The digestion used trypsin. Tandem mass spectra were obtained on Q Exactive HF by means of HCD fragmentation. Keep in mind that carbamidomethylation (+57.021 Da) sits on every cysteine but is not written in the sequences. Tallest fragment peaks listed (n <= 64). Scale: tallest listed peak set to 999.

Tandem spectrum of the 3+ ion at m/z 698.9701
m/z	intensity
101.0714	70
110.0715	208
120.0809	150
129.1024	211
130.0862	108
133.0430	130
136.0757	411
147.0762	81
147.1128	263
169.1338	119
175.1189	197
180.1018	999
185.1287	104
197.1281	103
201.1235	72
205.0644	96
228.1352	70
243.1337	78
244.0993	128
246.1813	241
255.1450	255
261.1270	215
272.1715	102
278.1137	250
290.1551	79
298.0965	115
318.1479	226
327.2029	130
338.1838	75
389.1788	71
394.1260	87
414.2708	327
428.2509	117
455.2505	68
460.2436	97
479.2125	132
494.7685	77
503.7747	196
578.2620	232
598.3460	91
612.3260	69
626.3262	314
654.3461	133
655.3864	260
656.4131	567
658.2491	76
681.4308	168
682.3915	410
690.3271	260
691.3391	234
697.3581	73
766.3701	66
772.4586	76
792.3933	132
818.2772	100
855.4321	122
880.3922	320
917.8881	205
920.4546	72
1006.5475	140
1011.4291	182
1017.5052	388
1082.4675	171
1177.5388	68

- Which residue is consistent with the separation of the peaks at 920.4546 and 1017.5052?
  The spacing comes out at 97.0506. That corresponds to proline (P), residue mass 97.0528.

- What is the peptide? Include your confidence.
  LM[+15.9949]CSLCHCPGATIGCDVK
How sure: 99%
Alternative assignments: n/a

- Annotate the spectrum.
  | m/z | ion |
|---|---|
| 1017.5052 | y10 |
| 147.1128 | y1 |
| 246.1813 | y2 |
| 691.3391 | y6 |
| 578.2620 | y5 |
| 261.1270 | b2 |
| 129.1024 | y1-H2O |
| 110.0715 | immonium H |
| 917.8881 | y16^2 |
| 792.3933 | y7 |
| 133.0430 | immonium C(cam) |
| 130.0862 | y1-NH3 |
| 197.1281 | b2-CH4SO |
| 920.4546 | y9 |
| 1177.5388 | y11 |